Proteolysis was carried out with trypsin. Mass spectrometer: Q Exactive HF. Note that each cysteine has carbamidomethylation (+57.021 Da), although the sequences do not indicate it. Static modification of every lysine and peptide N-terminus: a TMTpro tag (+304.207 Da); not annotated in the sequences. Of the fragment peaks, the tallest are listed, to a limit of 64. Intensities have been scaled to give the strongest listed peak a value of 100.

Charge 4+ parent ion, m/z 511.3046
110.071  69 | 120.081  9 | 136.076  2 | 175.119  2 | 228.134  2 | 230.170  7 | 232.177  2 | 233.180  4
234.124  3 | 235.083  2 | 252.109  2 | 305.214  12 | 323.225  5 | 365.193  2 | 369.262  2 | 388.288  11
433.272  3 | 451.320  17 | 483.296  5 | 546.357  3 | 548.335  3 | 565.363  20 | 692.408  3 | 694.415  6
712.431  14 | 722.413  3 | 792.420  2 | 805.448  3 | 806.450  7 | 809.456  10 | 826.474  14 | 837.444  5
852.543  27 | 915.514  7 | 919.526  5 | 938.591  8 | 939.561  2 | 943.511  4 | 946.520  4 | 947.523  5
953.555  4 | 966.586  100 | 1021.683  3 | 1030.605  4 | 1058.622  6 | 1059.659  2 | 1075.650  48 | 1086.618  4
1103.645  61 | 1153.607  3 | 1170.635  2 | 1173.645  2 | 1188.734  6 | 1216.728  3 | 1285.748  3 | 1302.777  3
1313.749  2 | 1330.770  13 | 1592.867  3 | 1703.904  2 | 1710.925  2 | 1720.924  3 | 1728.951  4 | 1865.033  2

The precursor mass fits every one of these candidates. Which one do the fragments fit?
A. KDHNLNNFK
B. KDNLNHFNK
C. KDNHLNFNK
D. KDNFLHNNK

C: KDNHLNFNK. Totals of matched b and y ions: 9 for A, 7 for B, 11 for C and 5 for D.

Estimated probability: 99%
Annotated peaks: y1+ (451.32), y2+ (565.36), y3+ (712.43), y4+ (826.47), y5+ (939.56), b1++ (369.26), b2+ (852.54), b3+ (966.59), b4+ (1103.65), b5+ (1216.73), b6+ (1330.77), y2-NH3+ (548.34), b4-NH3+ (1086.62), b6-NH3+ (1313.75), a3+ (938.59), a4+ (1075.65), a5+ (1188.73), a6+ (1302.78), internal LN (228.13), internal NH (252.11), internal NHL (365.19), H immonium (110.07), F immonium (120.08), cleaved tag (305.21)